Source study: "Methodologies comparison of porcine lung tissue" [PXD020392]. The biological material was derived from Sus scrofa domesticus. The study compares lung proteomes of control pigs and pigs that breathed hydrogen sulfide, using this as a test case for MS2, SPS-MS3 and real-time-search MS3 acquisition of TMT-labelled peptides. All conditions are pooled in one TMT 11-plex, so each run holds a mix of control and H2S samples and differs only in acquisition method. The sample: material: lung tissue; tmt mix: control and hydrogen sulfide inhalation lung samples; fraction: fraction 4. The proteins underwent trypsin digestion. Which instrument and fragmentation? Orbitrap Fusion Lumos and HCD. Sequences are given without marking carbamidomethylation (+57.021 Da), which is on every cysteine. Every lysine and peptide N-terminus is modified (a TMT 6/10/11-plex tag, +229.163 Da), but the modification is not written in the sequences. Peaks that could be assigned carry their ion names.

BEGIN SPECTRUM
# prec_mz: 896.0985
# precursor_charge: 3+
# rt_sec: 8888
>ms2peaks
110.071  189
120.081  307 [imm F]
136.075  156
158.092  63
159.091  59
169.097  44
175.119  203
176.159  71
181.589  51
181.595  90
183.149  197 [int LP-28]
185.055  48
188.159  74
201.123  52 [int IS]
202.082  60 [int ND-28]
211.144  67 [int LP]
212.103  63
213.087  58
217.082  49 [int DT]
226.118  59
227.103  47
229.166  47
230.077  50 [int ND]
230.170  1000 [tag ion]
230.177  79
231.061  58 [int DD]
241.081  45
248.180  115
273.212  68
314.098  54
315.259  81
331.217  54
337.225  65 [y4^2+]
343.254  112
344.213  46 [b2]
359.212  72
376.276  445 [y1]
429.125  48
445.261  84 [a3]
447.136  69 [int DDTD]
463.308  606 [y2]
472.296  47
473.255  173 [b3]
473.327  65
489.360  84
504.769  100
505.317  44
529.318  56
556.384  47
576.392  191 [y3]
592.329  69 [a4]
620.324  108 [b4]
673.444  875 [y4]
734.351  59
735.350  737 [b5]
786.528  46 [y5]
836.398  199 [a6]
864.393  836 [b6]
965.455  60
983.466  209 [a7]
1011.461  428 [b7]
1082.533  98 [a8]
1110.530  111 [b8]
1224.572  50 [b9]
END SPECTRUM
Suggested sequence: GGEFDEFVNDDTDDDLPISK (confidence 99%)
Modified residues: only the fixed ones; Chemical formula: C111[13C]8H178N24[15N]2O44; Error: +1.4 ppm; Explained intensity: 74%; Bonds covered: 13 of 19; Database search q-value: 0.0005; Order not shown by the fragments: G1-G2, D10-D15